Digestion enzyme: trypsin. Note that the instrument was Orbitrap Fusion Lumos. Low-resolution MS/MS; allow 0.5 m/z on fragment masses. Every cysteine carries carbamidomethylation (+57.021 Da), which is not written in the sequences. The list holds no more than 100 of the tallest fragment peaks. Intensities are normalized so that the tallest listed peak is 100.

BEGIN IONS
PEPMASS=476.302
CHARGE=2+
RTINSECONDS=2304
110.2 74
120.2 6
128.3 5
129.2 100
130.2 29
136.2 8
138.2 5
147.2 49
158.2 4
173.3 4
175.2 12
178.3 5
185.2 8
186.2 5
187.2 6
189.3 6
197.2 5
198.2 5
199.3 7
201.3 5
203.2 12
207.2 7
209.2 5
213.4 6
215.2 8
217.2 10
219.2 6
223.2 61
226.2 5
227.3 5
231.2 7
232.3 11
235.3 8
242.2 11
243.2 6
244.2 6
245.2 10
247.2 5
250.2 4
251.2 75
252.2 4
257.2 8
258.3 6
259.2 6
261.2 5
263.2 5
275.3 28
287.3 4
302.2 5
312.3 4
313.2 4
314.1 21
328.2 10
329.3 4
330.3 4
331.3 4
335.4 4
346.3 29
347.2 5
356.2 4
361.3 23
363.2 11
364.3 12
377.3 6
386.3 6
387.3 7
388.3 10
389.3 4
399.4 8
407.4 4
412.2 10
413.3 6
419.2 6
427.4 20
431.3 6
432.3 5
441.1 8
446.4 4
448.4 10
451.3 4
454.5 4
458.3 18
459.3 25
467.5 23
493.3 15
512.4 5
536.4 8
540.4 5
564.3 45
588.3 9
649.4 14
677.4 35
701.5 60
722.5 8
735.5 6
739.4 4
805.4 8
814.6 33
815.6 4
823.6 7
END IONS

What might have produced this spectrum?
HLLEALKK
Match confidence: confident, 99%

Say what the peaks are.
- 129.2: y1-H2O
- 251.2: b2
- 223.2: a2
- 701.5: y6
- 147.2: y1
- 564.3: b5
- 677.4: b6
- 814.6: y7
- 346.3: b3-H2O
- 275.3: y2
- 459.3: y4
- 467.5: precursor-H2O++
- 493.3: b4
- 649.4: a6
- 364.3: b3
- 388.3: y3
- 588.3: y5
- 805.4: b7
- 257.2: y2-H2O
- 815.6: y7 iso1

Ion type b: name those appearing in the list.
b2, b3, b4, b5, b6 and b7.

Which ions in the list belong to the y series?
y1, y2, y3, y4, y5, y6 and y7.